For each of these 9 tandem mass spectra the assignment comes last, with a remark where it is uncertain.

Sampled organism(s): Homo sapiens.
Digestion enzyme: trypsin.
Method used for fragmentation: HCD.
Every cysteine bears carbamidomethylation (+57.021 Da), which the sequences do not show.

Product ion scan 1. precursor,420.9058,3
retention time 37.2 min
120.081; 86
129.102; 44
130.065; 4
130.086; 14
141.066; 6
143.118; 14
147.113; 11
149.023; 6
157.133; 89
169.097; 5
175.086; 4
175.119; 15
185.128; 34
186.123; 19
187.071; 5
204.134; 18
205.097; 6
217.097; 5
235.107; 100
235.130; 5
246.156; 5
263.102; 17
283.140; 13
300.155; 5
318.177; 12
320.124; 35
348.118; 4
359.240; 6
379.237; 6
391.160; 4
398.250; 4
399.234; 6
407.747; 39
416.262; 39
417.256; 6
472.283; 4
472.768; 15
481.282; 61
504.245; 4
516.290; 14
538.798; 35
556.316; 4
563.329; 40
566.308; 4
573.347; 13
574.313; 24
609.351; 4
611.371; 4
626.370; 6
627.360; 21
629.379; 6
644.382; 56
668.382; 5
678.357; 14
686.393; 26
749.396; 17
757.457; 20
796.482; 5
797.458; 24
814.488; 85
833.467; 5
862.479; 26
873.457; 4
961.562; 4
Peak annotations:
175.119  y1+ +R
573.347  y4+ +REL
644.382  y5+ +A
379.237  y6++ +L
814.488  y7+ +G
407.747  y7++
961.562  y8+ +F
481.282  y8++
538.798  y9++ +D
574.313  y10++ +A
185.128  b2+ +IA
300.155  b3+ +D
504.245  b5+ +FG
399.234  y3-H2O+
556.316  y4-NH3+
626.370  y5-H2O+
627.360  y5-NH3+
796.482  y7-H2O+
797.458  y7-NH3+
472.768  y8-NH3++
157.133  a2+
187.071  int AD
205.097  int FG
235.107  int DF-CO
263.102  int DF
320.124  int DFG
391.160  int ADFG
398.250  int GLAR
120.081  imm(F)
Match: IADFGLARELR
Estimated probability: 50%
Lower-ranked matches: IADFGLAREIR - 50%

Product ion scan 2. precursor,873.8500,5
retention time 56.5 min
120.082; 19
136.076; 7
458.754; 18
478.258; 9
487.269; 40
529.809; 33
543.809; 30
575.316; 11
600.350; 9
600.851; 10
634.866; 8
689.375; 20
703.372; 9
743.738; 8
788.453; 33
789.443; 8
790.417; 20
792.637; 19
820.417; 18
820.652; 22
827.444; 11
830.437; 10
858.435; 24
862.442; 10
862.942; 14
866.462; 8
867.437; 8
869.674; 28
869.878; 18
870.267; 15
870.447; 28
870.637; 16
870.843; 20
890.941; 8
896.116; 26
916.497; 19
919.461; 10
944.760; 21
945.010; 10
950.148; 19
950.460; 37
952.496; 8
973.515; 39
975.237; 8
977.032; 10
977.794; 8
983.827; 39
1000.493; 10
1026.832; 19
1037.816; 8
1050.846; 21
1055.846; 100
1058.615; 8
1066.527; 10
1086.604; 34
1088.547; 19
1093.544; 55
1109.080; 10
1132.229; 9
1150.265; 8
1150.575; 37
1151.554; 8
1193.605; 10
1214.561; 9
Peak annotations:
575.316  y5+
703.372  y7+ +GA
790.417  y8+ +S
919.461  y9+ +E
869.878  y16++
950.148  y25+++
983.827  y26+++ +T
1026.832  y27+++ +E
1055.846  y28+++ +S
1093.544  y29+++ +L
689.375  b6+
788.453  b7+ +V
916.497  b8+ +Q
458.754  b8++
973.515  b9+ +G
487.269  b9++
1086.604  b10+ +L
543.809  b10++
600.350  b11++ +L
478.258  b9-H2O++
634.866  b12-H2O++
952.496  b17-H2O++
1058.615  a10+
120.082  imm(F)
136.076  imm(Y)
600.851  b11++ M+1
Match: TGFRQVVQGLLSETYLEAHRIVKMNKSEDDESGAGELTR at M+1
Estimated probability: 90%
Lower-ranked matches: none found
Molecular formula: C186H303N55O64S
Share of listed intensity explained: 51%
Protein's organism: Homo sapiens
Stretches of unproven order: T1-V6, Y15-K23, M24-D30, G33-A34, G35-R39

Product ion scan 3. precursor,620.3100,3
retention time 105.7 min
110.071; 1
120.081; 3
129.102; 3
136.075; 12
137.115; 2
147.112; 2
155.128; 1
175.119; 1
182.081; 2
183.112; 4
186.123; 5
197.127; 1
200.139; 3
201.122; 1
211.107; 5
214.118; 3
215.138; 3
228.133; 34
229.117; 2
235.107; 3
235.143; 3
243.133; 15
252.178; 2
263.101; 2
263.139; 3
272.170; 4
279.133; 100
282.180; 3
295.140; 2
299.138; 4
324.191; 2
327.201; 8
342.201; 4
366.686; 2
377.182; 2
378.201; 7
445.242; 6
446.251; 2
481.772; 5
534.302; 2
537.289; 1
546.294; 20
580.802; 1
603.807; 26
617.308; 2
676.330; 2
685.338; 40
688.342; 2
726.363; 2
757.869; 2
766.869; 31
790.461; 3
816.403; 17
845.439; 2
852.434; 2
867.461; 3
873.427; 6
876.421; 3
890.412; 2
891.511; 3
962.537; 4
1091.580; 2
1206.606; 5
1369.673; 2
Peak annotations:
175.119  y1+ +R
272.170  y2+ +P
186.123  y3++ +V
534.302  y4+ +Y
446.251  y8++
962.537  y9+ +A
481.772  y9++
1091.580  y10+ +E
546.294  y10++
1206.606  y11+ +N[Deamidated]
603.807  y11++
1369.673  y12+ +Y
685.338  y12++
766.869  y13++ +Y
816.403  y14++ +V
873.427  y15++ +N
228.133  b2+ +IN
327.201  b3+ +V
537.289  y10-H2O++
676.330  y12-H2O++
757.869  y13-H2O++
211.107  b2-NH3+
200.139  a2+
136.075  imm(Y)
Match: INVYYN[Deamidated]EASGGRYVPR
Estimated probability: 90%
Lower-ranked matches: none found
Molecular formula: C83H123N23O26
Precursor mass error: +3.9 ppm
Share of listed intensity explained: 53%
Protein's organism: Homo sapiens
Stretches of unproven order: S9-R12

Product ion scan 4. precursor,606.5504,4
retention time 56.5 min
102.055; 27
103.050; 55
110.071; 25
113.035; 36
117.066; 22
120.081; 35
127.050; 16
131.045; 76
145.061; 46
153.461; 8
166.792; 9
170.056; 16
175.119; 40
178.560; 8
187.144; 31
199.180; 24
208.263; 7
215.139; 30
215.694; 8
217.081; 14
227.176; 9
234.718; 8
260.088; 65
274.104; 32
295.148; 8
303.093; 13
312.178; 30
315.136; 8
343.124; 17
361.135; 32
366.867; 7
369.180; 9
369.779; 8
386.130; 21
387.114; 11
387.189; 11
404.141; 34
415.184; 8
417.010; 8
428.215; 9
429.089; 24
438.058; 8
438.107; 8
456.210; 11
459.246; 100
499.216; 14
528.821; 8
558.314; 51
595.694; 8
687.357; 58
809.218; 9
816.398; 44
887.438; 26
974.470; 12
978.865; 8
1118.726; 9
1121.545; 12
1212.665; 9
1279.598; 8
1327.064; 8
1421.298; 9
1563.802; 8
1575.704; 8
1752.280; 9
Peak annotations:
175.119  y1+ +R
312.178  y2+ +H
459.246  y3+ +F
558.314  y4+ +V
687.357  y5+ +E
816.398  y6+ +E
887.438  y7+ +A
974.470  y8+ +S
1121.545  y9+ +F
131.045  b1+ +[Carbamyl]-S
303.093  b3+ +GD
404.141  b4+ +T
295.148  y2-NH3+
170.056  b2-H2O+
386.130  b4-H2O+
499.216  b5-H2O+
103.050  a1+
187.144  int TL-CO
199.180  int LL-CO
215.139  int TL
217.081  int DT
227.176  int LL
274.104  int GDT
387.189  int GDTL
102.055  imm(E)
110.071  imm(H)
120.081  imm(F)
Match: [Carbamyl]-SGDTLLLLHHGDFSAEEVFHR
Estimated probability: 99%
Lower-ranked matches: none found
Molecular formula: C107H159N31O34
Precursor mass error: +2.4 ppm
Share of listed intensity explained: 63%
Protein's organism: Homo sapiens
Stretches of unproven order: G2-D3, L5-D12

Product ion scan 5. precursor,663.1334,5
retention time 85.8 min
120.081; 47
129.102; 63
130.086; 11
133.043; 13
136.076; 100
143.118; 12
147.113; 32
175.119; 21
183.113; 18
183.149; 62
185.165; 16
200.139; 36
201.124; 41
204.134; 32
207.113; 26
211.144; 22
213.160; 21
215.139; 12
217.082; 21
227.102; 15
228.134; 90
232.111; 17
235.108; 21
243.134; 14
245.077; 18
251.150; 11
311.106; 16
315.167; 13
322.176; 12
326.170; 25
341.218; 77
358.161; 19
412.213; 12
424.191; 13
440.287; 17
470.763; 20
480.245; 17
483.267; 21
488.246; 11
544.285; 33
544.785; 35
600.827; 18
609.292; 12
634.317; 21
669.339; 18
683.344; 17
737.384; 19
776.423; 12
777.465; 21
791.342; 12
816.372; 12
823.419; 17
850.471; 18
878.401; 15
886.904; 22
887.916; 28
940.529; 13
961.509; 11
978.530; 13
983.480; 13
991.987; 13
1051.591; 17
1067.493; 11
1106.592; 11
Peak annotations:
147.113  y1+ +K
204.134  y2+ +G
480.245  y4+ +FE
609.292  y5+ +E
737.384  y6+ +K
850.471  y7+ +L
978.530  y8+ +Q
1106.592  y9+ +Q
683.344  y11++ +CV
886.904  y14++ +DEY
991.987  y16++ +PI
777.465  b7+
940.529  b8+ +Y
470.763  b8++
544.285  b9++ +M[Oxidation]
600.827  b10++ +I
129.102  y1-H2O+
130.086  y1-NH3+
315.167  y3-H2O+
232.111  y4-NH3++
961.509  y8-NH3+
544.785  y9-H2O++
878.401  y14-NH3++
983.480  y16-NH3++
326.170  int PID
358.161  int IDE
424.191  int IYM[Oxidation]
120.081  imm(F)
133.043  imm(C(cam))
136.076  imm(Y)
Match: KHGLEVIYM[Oxidation]IEPIDEYCVQQLKEFEGK
Estimated probability: 99%
Lower-ranked matches: none found
Molecular formula: C149H231N35O46S2
Precursor mass error: +1.6 ppm
Share of listed intensity explained: 47%
Protein's organism: Homo sapiens
Stretches of unproven order: K1-I7, P12-I13, D14-Y16, C17-V18, F24-E25

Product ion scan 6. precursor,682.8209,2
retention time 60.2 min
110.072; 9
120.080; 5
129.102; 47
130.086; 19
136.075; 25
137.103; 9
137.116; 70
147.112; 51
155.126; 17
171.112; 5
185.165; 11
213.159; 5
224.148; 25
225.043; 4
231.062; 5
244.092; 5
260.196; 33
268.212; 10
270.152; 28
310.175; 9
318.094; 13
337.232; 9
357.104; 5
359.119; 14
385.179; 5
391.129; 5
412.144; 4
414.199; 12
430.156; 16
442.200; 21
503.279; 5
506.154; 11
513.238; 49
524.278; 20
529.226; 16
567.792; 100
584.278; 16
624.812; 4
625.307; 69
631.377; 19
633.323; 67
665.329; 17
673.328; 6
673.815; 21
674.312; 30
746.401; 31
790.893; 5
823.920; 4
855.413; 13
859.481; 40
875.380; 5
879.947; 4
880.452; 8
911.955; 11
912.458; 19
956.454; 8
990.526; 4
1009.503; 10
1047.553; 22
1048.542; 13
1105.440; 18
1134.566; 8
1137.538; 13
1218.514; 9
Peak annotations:
147.112  y1+ +K
260.196  y2+ +L
503.279  y4+ +NE
631.377  y5+ +K
746.401  y6+ +D
859.481  y7+ +I
990.526  y8+ +M
1047.553  y9+ +G
524.278  y9++
1134.566  y10+ +S
567.792  y10++
625.307  y11++ +N[Deamidated]
231.062  b2+ +DN[Deamidated]
318.094  b3+ +S
506.154  b5+ +GM
1105.440  b10+
1218.514  b11+ +L
129.102  y1-H2O+
130.086  y1-NH3+
357.104  b4-H2O+
673.815  parent-H2O++
674.312  parent-NH3++
244.092  int NE
391.129  int N[Deamidated]SGM
Match: DN[Deamidated]SGMIDKNELK
Estimated probability: 99%
Lower-ranked matches: none found
Molecular formula: C55H93N15O23S
Precursor mass error: -1.2 ppm
Share of listed intensity explained: 50%
Protein's organism: Homo sapiens
Stretches of unproven order: N9-E10

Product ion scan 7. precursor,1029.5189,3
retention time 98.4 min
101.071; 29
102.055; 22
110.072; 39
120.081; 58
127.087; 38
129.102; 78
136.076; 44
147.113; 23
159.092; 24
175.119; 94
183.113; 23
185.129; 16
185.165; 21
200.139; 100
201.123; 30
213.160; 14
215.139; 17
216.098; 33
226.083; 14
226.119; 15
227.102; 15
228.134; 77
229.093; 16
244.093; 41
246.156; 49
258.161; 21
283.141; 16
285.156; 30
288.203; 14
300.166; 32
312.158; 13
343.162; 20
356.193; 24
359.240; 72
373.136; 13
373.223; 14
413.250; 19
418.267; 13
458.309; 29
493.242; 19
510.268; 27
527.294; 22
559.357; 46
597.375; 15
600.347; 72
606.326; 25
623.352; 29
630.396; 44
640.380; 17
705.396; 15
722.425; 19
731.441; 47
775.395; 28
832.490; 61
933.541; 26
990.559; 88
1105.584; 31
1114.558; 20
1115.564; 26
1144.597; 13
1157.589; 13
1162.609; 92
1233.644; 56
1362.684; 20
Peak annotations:
175.119  y1+ +R
246.156  y2+ +A
359.240  y3+ +L
458.309  y4+ +V
559.357  y5+ +T
630.396  y6+ +A
731.441  y7+ +T
832.490  y8+ +T
933.541  y9+ +T
990.559  y10+ +G
1105.584  y11+ +D
1162.609  y12+ +G
1233.644  y13+ +A
1362.684  y14+ +E
228.134  b2+ +NI
285.156  b3+ +G
356.193  b4+ +A
527.294  b5+ +K[Carbamyl]
640.380  b6+ +L
1144.597  y12-H2O+
510.268  b5-NH3+
623.352  b6-NH3+
722.425  b7-NH3+
200.139  a2+
183.113  int TV-H2O
185.129  int LA
185.165  int LV-CO
201.123  int TV
213.160  int LV
216.098  int NT
229.093  int NN
244.093  int QD
300.166  int GAK[Carbamyl]
343.162  int VQD
373.136  int NEE
413.250  int IGAK[Carbamyl]
101.071  imm(Q)
102.055  imm(E)
Match: NIGAK[Carbamyl]LVQDVANNTNEEAGDGTTTATVLAR
Estimated probability: 98%
Lower-ranked matches: none found
Molecular formula: C126H212N40O50
Precursor mass error: +2.4 ppm
Share of listed intensity explained: 68%
Protein's organism: Homo sapiens
Stretches of unproven order: N1-I2, V7-E16

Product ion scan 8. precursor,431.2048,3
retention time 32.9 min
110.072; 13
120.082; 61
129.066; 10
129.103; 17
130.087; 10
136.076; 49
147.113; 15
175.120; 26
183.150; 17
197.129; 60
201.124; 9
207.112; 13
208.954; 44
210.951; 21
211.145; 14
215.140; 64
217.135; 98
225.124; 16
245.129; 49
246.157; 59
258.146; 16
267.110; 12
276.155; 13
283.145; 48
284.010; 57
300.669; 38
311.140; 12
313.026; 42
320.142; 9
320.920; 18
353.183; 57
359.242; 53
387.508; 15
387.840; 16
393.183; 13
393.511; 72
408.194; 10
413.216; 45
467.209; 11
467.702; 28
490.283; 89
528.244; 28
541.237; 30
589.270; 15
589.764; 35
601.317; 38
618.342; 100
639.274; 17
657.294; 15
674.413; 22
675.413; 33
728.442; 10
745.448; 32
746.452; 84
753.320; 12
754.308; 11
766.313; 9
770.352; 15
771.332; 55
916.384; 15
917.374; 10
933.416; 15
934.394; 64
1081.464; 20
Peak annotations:
147.113  y1+ +K
276.155  y2+ +E
413.216  y3+ +H
207.112  y3++
528.244  y4+ +D
657.294  y5+ +Q[Deamidated]
771.332  y6+ +N
934.394  y7+ +Y
467.702  y7++
1081.464  y8+ +F
541.237  y8++
589.764  y9++ +P
393.511  y9+++
211.145  b2+ +LP
129.103  y1-H2O+
130.087  y1-NH3+
258.146  y2-H2O+
639.274  y5-H2O+
320.142  y5-H2O++
753.320  y6-H2O+
754.308  y6-NH3+
916.384  y7-H2O+
917.374  y7-NH3+
183.150  a2+
408.194  int PFY
766.313  int PFYNQ[Deamidated]D
110.072  imm(H)
120.082  imm(F)
136.076  imm(Y)
Match: LPFYNQ[Deamidated]DHEK
Estimated probability: 90%
Lower-ranked matches: LPFYN[Deamidated]QDHEK - 10%
Molecular formula: C59H82N14O19
Precursor mass error: +3.5 ppm
Share of listed intensity explained: 36%
Stretches of unproven order: none

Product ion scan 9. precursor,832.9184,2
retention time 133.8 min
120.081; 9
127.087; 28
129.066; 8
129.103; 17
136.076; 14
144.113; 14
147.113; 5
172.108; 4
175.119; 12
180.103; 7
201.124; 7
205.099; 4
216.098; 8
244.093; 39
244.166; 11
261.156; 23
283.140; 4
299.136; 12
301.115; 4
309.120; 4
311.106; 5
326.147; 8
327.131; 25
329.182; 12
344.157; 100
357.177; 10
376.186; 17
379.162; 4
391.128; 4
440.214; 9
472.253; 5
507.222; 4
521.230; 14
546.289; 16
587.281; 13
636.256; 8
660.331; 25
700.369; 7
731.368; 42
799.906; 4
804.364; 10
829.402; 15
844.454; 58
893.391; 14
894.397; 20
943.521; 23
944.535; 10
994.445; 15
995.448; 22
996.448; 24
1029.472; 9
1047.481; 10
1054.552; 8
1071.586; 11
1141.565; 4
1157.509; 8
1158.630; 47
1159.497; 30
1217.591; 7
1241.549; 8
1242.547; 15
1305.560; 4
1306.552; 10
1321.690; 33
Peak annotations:
147.113  y1+ +K
261.156  y2+ +N
376.186  y3+ +D
546.289  y5+ +GL
660.331  y6+ +N
731.368  y7+ +A
844.454  y8+ +L
943.521  y9+ +V
1071.586  y10+ +Q
1321.690  y12+ +YS
344.157  b3+ +DGK[Carbamyl]
507.222  b4+ +Y
129.103  y1-H2O+
1054.552  y10-NH3+
326.147  b3-H2O+
327.131  b3-NH3+
216.098  int SQ
379.162  int YSQ
136.076  imm(Y)
Match: DGK[Carbamyl]YSQVLANGLDNK
Estimated probability: 50%
Lower-ranked matches: [Carbamyl]-DGKYSQVLANGLDNK - 50%
Protein's organism: Homo sapiens